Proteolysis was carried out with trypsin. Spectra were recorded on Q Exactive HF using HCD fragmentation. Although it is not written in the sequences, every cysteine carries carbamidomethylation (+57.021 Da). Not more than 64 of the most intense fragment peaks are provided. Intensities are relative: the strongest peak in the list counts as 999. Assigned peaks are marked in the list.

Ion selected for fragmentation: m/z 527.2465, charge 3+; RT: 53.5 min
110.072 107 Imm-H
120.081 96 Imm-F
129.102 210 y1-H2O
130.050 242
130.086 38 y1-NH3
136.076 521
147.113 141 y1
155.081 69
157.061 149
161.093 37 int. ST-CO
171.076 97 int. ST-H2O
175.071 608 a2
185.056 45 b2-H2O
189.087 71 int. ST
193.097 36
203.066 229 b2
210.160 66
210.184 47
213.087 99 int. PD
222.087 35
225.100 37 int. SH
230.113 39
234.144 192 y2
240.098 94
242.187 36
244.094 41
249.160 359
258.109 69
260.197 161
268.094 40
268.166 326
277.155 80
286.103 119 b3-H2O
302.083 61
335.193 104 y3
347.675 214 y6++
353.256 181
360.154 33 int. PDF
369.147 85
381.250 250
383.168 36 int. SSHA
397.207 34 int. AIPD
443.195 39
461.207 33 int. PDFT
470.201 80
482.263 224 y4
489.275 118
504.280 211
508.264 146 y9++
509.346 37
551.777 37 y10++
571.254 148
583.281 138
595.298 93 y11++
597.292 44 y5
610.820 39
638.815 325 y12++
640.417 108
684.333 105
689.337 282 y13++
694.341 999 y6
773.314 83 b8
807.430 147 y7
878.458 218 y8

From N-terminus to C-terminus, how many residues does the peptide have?
15 residues long.

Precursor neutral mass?
Mass (neutral) 1578.718 Da, computed as (m/z − 1.00728) × 3.

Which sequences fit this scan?
* DSTSSSHAIPDFTSK - high

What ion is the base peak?
The ion at m/z 694.341 is y6, corresponding to the last 6 residues (PDFTSK), charge 1+.

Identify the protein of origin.
Glutamyl-tRNA(Gln) amidotransferase subunit A (gatA, A0A3Q8C8M1, Liquorilactobacillus hordei), residues 235 to 249.